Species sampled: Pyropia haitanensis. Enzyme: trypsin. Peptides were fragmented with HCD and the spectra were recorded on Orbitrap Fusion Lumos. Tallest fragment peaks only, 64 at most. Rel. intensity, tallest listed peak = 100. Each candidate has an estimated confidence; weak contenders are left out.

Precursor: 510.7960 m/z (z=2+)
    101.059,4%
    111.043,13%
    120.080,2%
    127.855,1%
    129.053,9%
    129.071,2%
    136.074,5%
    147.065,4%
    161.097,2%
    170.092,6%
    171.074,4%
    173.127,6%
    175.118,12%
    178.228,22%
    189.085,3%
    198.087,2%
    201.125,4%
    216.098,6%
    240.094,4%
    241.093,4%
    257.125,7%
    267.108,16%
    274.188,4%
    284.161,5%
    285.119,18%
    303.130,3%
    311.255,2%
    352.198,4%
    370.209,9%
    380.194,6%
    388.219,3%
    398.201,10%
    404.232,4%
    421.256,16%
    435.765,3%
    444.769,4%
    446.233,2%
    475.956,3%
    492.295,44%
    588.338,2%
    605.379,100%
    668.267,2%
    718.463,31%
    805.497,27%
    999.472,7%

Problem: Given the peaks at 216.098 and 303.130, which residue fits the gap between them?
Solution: The gap amounts to 87.032; the matching residue is serine (S) at residue mass 87.032.

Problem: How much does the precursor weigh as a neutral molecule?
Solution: With 1.00728 as the proton mass, (m/z − 1.00728) × 2 = 1019.577 Da.

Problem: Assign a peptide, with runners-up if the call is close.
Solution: GGTSIIAFVR
Certainty: 0.99

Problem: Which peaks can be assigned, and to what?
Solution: 120.08 = immonium F, 173.13 = int SI-CO, 175.12 = y1+, 198.09 = b3-H2O+, 201.13 = int SI, 216.10 = b3+, 274.19 = y2+, 285.12 = b4-H2O+, 303.13 = b4+, 398.20 = b5-H2O+, 404.23 = y3-NH3+, 421.26 = y3+, 444.77 = y8-H2O++, 492.30 = y4+, 605.38 = y5+, 718.46 = y6+, 805.50 = y7+

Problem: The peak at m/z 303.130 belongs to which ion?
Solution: m/z 303.130 corresponds to b4+, i.e. the first 4 residues (GGTS), charge 1+.

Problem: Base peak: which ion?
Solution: Ion: y5+. m/z: 605.379. Corresponds to the last 5 residues (IAFVR), charge 1+.